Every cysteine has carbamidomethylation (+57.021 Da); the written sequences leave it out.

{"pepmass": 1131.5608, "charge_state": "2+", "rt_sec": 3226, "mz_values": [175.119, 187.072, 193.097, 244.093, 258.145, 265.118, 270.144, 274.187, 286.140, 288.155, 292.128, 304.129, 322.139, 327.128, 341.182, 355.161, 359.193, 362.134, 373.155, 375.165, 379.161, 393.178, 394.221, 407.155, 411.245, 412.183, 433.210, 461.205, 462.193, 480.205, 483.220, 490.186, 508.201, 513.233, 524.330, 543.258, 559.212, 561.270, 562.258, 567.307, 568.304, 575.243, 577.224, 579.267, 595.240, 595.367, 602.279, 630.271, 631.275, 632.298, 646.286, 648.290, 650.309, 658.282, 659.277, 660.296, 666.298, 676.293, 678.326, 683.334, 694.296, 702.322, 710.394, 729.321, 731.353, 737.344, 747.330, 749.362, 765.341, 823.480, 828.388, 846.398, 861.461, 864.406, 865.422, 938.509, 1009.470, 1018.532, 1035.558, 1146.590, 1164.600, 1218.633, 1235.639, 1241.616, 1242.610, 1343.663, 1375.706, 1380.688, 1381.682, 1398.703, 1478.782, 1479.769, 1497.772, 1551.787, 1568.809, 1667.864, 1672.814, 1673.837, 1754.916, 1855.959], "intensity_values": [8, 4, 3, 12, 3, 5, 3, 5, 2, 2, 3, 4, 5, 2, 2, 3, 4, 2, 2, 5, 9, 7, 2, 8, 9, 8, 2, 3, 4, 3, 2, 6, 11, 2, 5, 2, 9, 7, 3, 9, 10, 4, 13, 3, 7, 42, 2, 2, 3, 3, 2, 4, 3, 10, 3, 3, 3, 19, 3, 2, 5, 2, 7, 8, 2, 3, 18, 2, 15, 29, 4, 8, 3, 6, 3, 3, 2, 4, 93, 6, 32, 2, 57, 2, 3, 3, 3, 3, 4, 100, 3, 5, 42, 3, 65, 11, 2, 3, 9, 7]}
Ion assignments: 175.119 y1; 274.187 y2; 411.245 y3; 524.330 y4; 595.367 y5; 710.394 y6; 823.480 y7; 938.509 y8; 1035.558 y9; 1164.600 y10; 1235.639 y11; 1398.703 y12; 1497.772 y13; 1568.809 y14; 1667.864 y15; 1754.916 y16; 1855.959 y17; 187.072 b2; 244.093 b3; 407.155 b4; 508.201 b5; 595.240 b6; 765.341 b8; 864.406 b9; 394.221 y3-NH3; 1018.532 y9-NH3; 1146.590 y10-H2O; 1380.688 y12-H2O; 1381.682 y12-NH3; 1479.769 y13-H2O; 1551.787 y14-NH3; 577.224 b6-H2O; 676.293 b7-H2O; 747.330 b8-H2O; 846.398 b9-H2O; 1009.470 b10-H2O; 379.161 a4; 737.344 a8; 258.145 int SVA; 265.118 int YT; 270.144 int TSV-H2O; 288.155 int TSV; 292.128 int AGY; 304.129 int GYT-H2O; 322.139 int GYT; 359.193 int TSVA; 393.178 int AGYT; 461.205 int YAEP
Candidate: DAGYTSVAVYAEPDIDALHVR, 99%
Chemical formula: C100H152N26O34 | Theoretical neutral mass: 2261.0964 Da | Precursor mass error: +4.7 ppm | Matched intensity: 79% | Bond coverage: 19 of 20 | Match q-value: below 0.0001 | Precursor neutral mass: 2261.107 Da | Order taken from the database: D1-A2

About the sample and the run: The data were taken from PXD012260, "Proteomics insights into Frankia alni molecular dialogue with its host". The sample analysed here came from Frankia alni ACN14a. Experimental condition: strain: ACN14a. Cleavage enzyme: trypsin. The instrument in this experiment was Q Exactive.